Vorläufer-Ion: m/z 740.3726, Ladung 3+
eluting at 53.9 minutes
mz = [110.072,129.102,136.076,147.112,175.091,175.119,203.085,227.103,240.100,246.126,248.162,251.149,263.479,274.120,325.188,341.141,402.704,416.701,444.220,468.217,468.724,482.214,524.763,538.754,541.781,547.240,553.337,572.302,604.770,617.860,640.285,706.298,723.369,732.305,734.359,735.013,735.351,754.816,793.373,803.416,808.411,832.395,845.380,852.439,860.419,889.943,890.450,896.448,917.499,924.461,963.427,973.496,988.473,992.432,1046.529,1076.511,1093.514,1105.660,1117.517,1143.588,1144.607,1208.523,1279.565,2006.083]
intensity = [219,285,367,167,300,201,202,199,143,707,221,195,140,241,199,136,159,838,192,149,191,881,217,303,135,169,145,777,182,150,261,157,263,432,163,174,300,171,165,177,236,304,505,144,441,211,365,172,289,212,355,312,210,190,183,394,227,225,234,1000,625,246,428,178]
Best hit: C(cam)IVGHQHMIPENALEEITK
Reliability: probable, 90%
Alternatives: none in contention
Modified residues: carbamidomethylation on C1; Calculated mass: 2218.0875 Da; Precursor mass error: +3.8 ppm; Matched intensity: 44%; Bond coverage: 8 of 18; Protein match: Nuclear receptor-binding protein (Nrbp1, Q99J45); Residues: 340-358; Measured neutral mass: 2218.096 Da; Order not fixed by the main ion series: C1-I2, V3-H7, N12-I17
What each peak is:
| m/z | ion |
|---|---|
| 1143.588 | y10 |
| 482.214 | b8^2 |
| 416.701 | b7^2 |
| 572.302 | y10^2 |
| 246.126 | a2 |
| 1076.511 | b9 |
| 963.427 | b8 |
| 973.496 | y17^2 |
| 832.395 | b7 |
| 538.754 | b9^2 |
| 735.351 | b13-18^2 |
| 917.499 | y8 |
| 129.102 | y1-18 |
| 274.120 | b2 |
| 248.162 | y2 |
| 110.072 | imm(H) |
| 227.103 | PE internal |
| 1046.529 | y9 |
| 147.112 | y1 |
| 734.359 | precursor-18^3 |

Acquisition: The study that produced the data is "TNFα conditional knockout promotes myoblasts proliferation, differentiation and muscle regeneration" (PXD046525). The material is from Mus musculus. Experimental condition: material: primary myoblasts; genotype: floxed control (Tnf flox); time: 2 days differentiation; extract: cytoplasmic protein fraction. enzyme=trypsin. Fragmentation: HCD; instrument: Orbitrap Exploris 480.